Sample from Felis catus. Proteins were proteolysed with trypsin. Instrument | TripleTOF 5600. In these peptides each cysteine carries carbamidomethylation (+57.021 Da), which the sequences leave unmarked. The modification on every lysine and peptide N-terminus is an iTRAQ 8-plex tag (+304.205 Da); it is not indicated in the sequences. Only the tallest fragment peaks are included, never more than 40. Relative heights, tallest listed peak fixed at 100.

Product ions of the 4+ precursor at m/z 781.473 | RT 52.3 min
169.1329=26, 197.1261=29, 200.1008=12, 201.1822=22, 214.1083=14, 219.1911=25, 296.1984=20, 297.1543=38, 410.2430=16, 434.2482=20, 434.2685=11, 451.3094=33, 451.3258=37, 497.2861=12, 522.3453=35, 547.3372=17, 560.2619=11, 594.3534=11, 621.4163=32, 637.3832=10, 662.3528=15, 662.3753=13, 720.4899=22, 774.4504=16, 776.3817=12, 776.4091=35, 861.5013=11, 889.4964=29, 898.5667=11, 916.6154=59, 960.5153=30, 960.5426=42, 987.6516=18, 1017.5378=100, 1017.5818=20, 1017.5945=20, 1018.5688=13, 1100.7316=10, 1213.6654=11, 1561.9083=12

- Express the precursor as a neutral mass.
  3121.863 Da, from (m/z − 1.00728) × 4.

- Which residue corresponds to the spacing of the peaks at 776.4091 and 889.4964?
  The gap equals 113.0873 and corresponds to leucine or isoleucine (L/I), which has a residue mass of 113.0841.

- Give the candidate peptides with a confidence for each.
  EIDNLAGPVVLSTPAQLIAPVVVAK
Reliability: 99%

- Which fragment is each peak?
  169.1329: internal-PV-CO; 197.1261: internal-PV; 200.1008: internal-AQ; 296.1984: internal-PVV; 297.1543: internal-PAQ; 434.2482: b(1); 451.3258: y(1); 522.3453: y(2); 547.3372: b(2); 621.4163: y(3); 662.3753: b(3); 720.4899: y(4); 776.4091: b(4); 861.5013: a(5); 889.4964: b(5); 916.6154: y(6); 960.5426: b(6); 987.6516: y(7); 1017.5378: b(7); 1100.7316: y(8); 1213.6654: b(9)

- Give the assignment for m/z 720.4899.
  Ion: y(4). m/z: 720.4899. Corresponds to the last 4 residues (VVAK), charge 1+.

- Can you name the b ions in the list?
  b1, b2, b3, b4, b5, b6, b7 and b9.

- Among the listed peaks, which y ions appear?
  y1, y2, y3, y4, y6, y7 and y8.

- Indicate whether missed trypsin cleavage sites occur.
  It has none.